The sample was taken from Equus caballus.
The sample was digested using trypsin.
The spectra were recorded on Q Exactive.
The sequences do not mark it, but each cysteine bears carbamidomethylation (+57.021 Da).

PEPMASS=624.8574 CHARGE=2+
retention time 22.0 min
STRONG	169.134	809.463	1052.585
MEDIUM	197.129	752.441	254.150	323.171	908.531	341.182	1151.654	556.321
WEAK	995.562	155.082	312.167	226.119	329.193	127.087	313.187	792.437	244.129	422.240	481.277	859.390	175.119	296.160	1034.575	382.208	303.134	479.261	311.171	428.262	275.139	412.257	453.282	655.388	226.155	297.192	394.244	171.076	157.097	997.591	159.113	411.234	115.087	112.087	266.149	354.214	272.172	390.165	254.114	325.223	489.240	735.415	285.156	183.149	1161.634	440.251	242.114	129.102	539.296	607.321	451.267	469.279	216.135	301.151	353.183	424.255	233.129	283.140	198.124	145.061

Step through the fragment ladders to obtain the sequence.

From precursor m/z 624.8574 and charge 2+, the neutral mass comes to 1247.700 Da.

With water plus a proton (19.018) as the starting point, the y ladder from the C-terminus reads:
y1 175.119: +156.101 = R
y2 272.172: +97.053 = P
y3 329.193: +57.021 = G
y4 428.262: +99.069 = V
y? 556.321: +128.059 = a mass that would fit Q, or A + G
y? 655.388: +99.067 = V
y? 752.441: +97.053 = P
y? 809.463: +57.022 = G
y? 908.531: +99.068 = V
y? 995.562: +87.031 = S
y? 1052.585: +57.023 = G
y? 1151.654: +99.069 = V
Mass difference, last y ion to MH+: 97.05 = P

The b series goes from the N-terminus, and its starting value is a proton (1.007):
b2 197.129: +196.122 = a mass that would fit P + V
b3 254.150: +57.021 = G
b4 341.182: +87.032 = S
b5 440.251: +99.069 = V

So far the sequence reads PVGSVGPV[128.059]VGPR, with masses in place of the unread parts.

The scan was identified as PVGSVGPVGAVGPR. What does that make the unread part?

128.059 Da is GA, whose residues add up to 128.059.
Peptide mass: 1247.699 Da (calculated).

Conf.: confident
Peak labels: 112.09 -> imm(R-NH3) | 127.09 -> internal GP-CO | 129.10 -> internal VG-CO | 145.06 -> internal GS | 155.08 -> internal GP | 157.10 -> internal VG | 169.13 -> a2 | 175.12 -> y1 | 197.13 -> b2 | 226.12 -> internal VGS-H2O | 226.16 -> a3 | 244.13 -> internal VGS | 254.15 -> b3 | 272.17 -> y2 | 285.16 -> internal GAVG | 301.15 -> internal GSVG | 311.17 -> internal GPVG | 312.17 -> y3-NH3 | 313.19 -> a4 | 323.17 -> b4-H2O | 329.19 -> y3 | 341.18 -> b4 | 411.23 -> y4-NH3 | 412.26 -> a5 | 422.24 -> b5-H2O | 424.26 -> internal PVGAV | 428.26 -> y4 | 440.25 -> b5 | 479.26 -> b6-H2O | 481.28 -> internal PVGAVG | 539.30 -> y6-NH3 | 556.32 -> y6 | 655.39 -> y7 | 735.42 -> y8-NH3 | 752.44 -> y8 | 792.44 -> y9-NH3 | 809.46 -> y9 | 908.53 -> y10 | 995.56 -> y11 | 1034.58 -> y12-H2O | 1052.59 -> y12 | 1151.65 -> y13